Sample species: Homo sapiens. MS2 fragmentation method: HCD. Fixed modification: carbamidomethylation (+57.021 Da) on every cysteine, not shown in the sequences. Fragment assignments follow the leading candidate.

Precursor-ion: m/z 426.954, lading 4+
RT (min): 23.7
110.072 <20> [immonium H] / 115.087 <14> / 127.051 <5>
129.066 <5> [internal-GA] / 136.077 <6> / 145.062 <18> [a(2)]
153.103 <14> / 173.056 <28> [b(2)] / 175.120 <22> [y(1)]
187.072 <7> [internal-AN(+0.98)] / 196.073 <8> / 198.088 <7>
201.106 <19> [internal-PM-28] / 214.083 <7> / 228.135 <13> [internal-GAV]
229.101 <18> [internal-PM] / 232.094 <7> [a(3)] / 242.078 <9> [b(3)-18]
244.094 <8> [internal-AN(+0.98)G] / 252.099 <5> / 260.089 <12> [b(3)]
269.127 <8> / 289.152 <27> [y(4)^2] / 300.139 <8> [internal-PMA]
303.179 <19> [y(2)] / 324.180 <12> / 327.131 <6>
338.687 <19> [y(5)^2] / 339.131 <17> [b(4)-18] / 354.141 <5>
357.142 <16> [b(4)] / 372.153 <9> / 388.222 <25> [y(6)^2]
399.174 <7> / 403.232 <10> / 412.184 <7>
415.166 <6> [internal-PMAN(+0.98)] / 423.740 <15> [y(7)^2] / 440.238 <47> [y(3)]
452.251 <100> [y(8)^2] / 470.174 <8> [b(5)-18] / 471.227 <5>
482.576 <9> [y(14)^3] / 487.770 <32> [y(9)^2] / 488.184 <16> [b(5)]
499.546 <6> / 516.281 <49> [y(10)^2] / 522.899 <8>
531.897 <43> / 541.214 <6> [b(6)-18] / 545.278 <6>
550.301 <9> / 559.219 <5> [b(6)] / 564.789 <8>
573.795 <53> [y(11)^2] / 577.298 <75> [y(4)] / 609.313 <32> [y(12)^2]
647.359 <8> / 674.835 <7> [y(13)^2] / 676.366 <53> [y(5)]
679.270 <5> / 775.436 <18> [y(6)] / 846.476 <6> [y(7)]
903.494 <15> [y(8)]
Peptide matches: {"DGSPMAN(+0.98)GAGAVVHHQR": "very strong"}
Molecular formula: C69H109N25O24S; Calculated mass: 1703.7798 Da; Protein match: Epsin-3 (EPN3, Q9H201); Residues: 262-278; Organism: Homo sapiens